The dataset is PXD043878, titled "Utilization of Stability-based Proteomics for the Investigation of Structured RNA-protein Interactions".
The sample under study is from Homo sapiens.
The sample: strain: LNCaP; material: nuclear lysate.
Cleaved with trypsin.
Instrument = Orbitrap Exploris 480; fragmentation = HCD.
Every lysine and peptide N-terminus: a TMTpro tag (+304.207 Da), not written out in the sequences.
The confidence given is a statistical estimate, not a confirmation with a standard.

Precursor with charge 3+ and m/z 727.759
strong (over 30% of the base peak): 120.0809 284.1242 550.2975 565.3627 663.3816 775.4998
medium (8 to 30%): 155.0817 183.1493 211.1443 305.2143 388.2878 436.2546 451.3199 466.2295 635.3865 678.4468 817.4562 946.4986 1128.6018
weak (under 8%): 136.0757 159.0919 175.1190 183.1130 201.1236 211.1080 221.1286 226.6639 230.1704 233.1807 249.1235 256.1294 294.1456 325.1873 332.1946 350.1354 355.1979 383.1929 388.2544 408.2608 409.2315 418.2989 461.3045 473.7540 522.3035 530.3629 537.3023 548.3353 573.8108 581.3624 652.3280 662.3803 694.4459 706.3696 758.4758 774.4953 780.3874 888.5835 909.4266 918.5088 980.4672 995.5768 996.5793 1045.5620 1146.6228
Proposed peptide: MNLPGEVTFLPLNK (99%)
Modified residues: only the fixed ones
Explained intensity: 79%
Bonds covered: 12 of 13
Protein match: Structural maintenance of chromosomes protein 3 (SMC3, Q9UQE7)
Location: 579-592
Neutral mass: 2180.255 Da
Order not fixed by the main ion series: P4-G5
Peak annotations:
451.3199	y1 +K
565.3627	y2 +N
678.4468	y3 +L
775.4998	y4 +P
388.2544	y4²⁺
888.5835	y5 +L
436.2546	b1 +M
550.2975	b2 +N
663.3816	b3 +L
817.4562	b5 +PG
946.4986	b6 +E
1045.5620	b7 +V
1146.6228	b8 +T
548.3353	y2-NH3
758.4758	y4-NH3
1128.6018	b8-H2O
408.2608	a1
522.3035	a2
635.3865	a3
918.5088	a6
155.0817	int. PG
183.1130	int. VT-H2O
183.1493	int. LP-CO
201.1236	int. VT
211.1443	int. LP
221.1286	int. TF-CO
249.1235	int. TF
284.1242	int. PGE
325.1873	int. NLP
383.1929	int. PGEV
120.0809	Imm-F
305.2143	intact tag